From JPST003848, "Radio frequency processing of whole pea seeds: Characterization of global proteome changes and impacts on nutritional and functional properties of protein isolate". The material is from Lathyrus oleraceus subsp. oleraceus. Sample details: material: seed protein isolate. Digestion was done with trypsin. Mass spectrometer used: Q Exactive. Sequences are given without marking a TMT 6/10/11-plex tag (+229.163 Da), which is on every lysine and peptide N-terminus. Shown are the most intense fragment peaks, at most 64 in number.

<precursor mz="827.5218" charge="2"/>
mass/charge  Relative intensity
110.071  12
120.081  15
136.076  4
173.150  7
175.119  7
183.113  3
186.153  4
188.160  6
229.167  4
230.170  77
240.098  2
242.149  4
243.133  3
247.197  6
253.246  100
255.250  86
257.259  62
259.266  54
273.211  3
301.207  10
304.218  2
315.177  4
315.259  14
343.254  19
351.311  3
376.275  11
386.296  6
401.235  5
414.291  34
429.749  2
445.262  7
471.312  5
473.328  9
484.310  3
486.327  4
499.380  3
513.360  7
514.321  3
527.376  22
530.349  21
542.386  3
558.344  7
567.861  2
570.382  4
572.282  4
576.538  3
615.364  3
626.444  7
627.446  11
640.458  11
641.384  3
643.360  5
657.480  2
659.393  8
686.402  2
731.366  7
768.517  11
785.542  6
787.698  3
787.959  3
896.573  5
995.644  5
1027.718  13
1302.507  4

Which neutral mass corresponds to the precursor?
Neutral mass = 2 × (m/z − 1.00728) = 1653.029 Da.

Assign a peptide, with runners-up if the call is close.
* IALLQQVEGPK (confidence 0.99)

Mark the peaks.
230.170	cleaved tag
414.291	b2
527.376	b3
530.349	y3
343.254	b1
315.259	a1
640.458	b4
376.275	y1
768.517	b5
473.328	y2
659.393	y4
386.296	a2
896.573	b6
995.644	b7
499.380	a3
641.384	y4-H2O

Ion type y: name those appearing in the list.
y1, y2, y3 and y4.